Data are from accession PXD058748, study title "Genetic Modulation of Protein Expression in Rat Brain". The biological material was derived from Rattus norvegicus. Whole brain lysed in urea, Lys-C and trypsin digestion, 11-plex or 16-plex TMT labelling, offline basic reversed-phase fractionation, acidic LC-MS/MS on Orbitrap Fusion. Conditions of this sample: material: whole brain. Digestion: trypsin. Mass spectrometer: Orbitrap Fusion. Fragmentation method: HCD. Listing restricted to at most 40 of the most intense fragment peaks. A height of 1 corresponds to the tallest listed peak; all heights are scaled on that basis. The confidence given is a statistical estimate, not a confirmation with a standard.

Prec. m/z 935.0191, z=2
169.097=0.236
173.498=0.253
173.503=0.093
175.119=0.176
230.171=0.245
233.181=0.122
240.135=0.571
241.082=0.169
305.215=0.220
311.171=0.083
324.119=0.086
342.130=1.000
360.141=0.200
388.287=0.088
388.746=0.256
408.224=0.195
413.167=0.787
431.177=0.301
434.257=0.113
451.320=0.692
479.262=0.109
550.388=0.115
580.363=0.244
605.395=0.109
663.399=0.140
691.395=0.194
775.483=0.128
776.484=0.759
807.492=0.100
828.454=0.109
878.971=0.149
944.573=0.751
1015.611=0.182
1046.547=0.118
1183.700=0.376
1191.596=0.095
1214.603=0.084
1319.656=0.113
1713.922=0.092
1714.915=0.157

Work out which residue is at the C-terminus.
K, lysine.

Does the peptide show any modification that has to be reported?
Yes. To report: a TMTpro tag on the N-terminus and a TMTpro tag on K11.

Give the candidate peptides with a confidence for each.
(tmtpro)-ESGLHSFEQVK(tmtpro)
Certainty: 99%
Next best: none in contention

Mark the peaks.
451.320 y1 +K(tmtpro)
550.388 y2 +V
807.492 y4 +EQ
434.257 b1 +(tmtpro)-E
691.395 b4 +SGL
828.454 b5 +H
1191.596 b8 +SFE
1319.656 b9 +Q
663.399 a4
305.215 intact tag

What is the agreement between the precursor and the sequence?
The calculated value is m/z 935.0217, and the resulting error is -2.8 ppm.